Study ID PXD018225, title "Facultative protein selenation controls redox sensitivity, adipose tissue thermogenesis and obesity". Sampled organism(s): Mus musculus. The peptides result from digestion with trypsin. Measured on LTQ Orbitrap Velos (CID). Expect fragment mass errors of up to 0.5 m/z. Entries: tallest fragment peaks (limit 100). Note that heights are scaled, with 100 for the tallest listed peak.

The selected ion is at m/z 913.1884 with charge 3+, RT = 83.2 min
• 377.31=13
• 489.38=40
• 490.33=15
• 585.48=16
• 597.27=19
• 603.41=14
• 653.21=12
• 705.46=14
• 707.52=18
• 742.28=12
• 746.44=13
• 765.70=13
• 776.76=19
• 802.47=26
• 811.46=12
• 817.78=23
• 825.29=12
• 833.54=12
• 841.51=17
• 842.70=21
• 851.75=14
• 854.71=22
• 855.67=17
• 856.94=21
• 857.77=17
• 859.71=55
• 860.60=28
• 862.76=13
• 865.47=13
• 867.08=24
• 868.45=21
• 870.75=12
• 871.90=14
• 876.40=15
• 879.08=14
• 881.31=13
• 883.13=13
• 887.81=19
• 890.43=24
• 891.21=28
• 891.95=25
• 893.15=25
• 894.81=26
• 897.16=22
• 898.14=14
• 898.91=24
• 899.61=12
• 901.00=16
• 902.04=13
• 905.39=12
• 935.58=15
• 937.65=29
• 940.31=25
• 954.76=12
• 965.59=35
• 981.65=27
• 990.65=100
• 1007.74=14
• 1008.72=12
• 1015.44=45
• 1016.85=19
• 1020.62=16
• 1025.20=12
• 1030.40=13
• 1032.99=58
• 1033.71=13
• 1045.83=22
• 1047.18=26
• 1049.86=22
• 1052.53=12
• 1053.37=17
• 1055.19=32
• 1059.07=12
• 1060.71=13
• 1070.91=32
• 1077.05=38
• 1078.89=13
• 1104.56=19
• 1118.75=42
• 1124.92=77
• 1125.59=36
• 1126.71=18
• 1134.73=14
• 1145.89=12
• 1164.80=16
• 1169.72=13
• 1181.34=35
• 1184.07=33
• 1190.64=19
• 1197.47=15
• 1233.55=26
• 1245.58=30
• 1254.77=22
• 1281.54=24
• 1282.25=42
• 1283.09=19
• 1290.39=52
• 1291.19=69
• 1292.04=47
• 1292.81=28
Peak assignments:
- b_1, 377.31
- y_2, 489.38
- y_4, 705.46
- y_8²⁺, 746.44
- b_10²⁺, 802.47
- y_10²⁺, 859.71
- b_11²⁺, 867.08
- y_5, 868.45
- b_6, 905.39
- b_12²⁺, 935.58
- y_12²⁺, 981.65
- b_7, 1020.62
- y_13²⁺, 1025.20
- y_14²⁺, 1060.71
- b_15²⁺, 1125.59
- y_7, 1134.73
- y_16²⁺, 1181.34
Candidate: [TMT6plex]-FLQASEDLLK[TMT6plex]EHYTDLK[TMT6plex], probability 99%
Elemental formula: C117[13C]12H204N25[15N]3O36
Error: +4.6 ppm
Backbone bonds with an ion: 12 of 16
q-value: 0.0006
Neutral mass: 2736.543 Da
Residues whose order the peaks leave open: L2-Q3, T14-D15, L16-K17